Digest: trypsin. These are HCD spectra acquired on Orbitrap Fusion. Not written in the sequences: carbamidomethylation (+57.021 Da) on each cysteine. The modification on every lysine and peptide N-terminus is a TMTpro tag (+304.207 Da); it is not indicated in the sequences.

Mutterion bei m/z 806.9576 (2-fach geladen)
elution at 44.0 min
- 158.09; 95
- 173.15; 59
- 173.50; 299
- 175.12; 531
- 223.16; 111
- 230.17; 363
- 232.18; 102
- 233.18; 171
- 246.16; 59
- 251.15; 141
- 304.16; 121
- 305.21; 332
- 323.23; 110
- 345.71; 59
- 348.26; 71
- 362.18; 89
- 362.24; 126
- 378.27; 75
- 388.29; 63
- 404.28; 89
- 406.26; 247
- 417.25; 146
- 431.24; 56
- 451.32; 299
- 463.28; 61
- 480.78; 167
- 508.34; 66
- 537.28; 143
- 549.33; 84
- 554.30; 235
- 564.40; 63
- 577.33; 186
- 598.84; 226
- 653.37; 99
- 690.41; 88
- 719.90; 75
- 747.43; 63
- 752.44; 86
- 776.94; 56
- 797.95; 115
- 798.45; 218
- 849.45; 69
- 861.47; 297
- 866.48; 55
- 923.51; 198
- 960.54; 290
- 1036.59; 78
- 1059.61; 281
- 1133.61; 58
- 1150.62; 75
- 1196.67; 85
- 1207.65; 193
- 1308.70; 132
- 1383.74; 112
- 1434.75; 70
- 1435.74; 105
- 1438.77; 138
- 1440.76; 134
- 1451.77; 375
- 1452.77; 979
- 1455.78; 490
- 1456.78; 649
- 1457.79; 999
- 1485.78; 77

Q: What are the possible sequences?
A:
- TGNLGNVVHIER	0.99

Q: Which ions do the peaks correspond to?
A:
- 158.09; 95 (y1-NH3)
- 173.15; 59 (?)
- 173.50; 299 (?)
- 175.12; 531 (y1)
- 223.16; 111 (?)
- 230.17; 363 (?)
- 232.18; 102 (?)
- 233.18; 171 (?)
- 246.16; 59 (?)
- 251.15; 141 (?)
- 304.16; 121 (y2)
- 305.21; 332 (intact tag)
- 323.23; 110 (?)
- 345.71; 59 (?)
- 348.26; 71 (?)
- 362.18; 89 (?)
- 362.24; 126 (?)
- 378.27; 75 (a1)
- 388.29; 63 (?)
- 404.28; 89 (?)
- 406.26; 247 (b1)
- 417.25; 146 (y3)
- 431.24; 56 (?)
- 451.32; 299 (?)
- 463.28; 61 (b2)
- 480.78; 167 (?)
- 508.34; 66 (?)
- 537.28; 143 (y4-NH3)
- 549.33; 84 (a3)
- 554.30; 235 (y4)
- 564.40; 63 (?)
- 577.33; 186 (b3)
- 598.84; 226 (b9²⁺)
- 653.37; 99 (y5)
- 690.41; 88 (b4)
- 719.90; 75 (b11²⁺)
- 747.43; 63 (b5)
- 752.44; 86 (y6)
- 776.94; 56 (?)
- 797.95; 115 (p-H2O²⁺)
- 798.45; 218 (p-NH3²⁺)
- 849.45; 69 (y7-NH3)
- 861.47; 297 (b6)
- 866.48; 55 (y7)
- 923.51; 198 (y8)
- 960.54; 290 (b7)
- 1036.59; 78 (y9)
- 1059.61; 281 (b8)
- 1133.61; 58 (y10-NH3)
- 1150.62; 75 (y10)
- 1196.67; 85 (b9)
- 1207.65; 193 (y11)
- 1308.70; 132 (?)
- 1383.74; 112 (?)
- 1434.75; 70 (?)
- 1435.74; 105 (?)
- 1438.77; 138 (?)
- 1440.76; 134 (?)
- 1451.77; 375 (?)
- 1452.77; 979 (?)
- 1455.78; 490 (?)
- 1456.78; 649 (?)
- 1457.79; 999 (?)
- 1485.78; 77 (?)

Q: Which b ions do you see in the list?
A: b1, b2, b3, b4, b5, b6, b7, b8, b9 and b11.